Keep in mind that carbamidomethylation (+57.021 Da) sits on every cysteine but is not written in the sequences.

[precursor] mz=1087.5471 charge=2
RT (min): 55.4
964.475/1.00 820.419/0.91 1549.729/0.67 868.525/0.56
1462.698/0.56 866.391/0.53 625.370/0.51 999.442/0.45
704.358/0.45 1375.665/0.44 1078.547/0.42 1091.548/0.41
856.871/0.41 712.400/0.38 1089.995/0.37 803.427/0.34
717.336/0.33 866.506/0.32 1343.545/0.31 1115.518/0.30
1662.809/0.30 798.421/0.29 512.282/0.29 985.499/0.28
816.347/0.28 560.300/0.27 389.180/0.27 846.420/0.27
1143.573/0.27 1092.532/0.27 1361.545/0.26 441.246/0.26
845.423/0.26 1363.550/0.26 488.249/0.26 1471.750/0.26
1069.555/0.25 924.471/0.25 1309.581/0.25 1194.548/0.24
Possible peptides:
1. GQAAIALSSGEASDIVSEELAR (prob. 90%)
PTMs: none
Formula: C90H152N26O36
Mass error: -3.0 ppm
Share of listed intensity explained: 34%
Bonds covered: 9 of 21
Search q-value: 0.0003
Measured neutral mass: 2173.080 Da
Order not fixed by the main ion series: G1-I5, G10-E11, A12-S13, D14-I15, S17-R22
Fragment matches:
964.475/1.00(?) 820.419/0.91(?) 1549.729/0.67(y15) 868.525/0.56(?)
1462.698/0.56(y14) 866.391/0.53(?) 625.370/0.51(b7) 999.442/0.45(?)
704.358/0.45(y6) 1375.665/0.44(y13) 1078.547/0.42(prec-18^2) 1091.548/0.41(?)
856.871/0.41(?) 712.400/0.38(b8) 1089.995/0.37(?) 803.427/0.34(y7)
717.336/0.33(?) 866.506/0.32(?) 1343.545/0.31(?) 1115.518/0.30(?)
1662.809/0.30(y16) 798.421/0.29(?) 512.282/0.29(b6) 985.499/0.28(b11)
816.347/0.28(?) 560.300/0.27(?) 389.180/0.27(?) 846.420/0.27(?)
1143.573/0.27(b13) 1092.532/0.27(?) 1361.545/0.26(?) 441.246/0.26(b5)
845.423/0.26(?) 1363.550/0.26(?) 488.249/0.26(?) 1471.750/0.26(?)
1069.555/0.25(?) 924.471/0.25(?) 1309.581/0.25(?) 1194.548/0.24(?)

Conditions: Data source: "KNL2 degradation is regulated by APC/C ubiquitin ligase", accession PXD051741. Derived from Arabidopsis thaliana. Conditions of this sample: extract: IgG bead affinity purification, in-gel tryptic digest. Proteins were proteolysed with trypsin. For these measurements the instrument was maXis.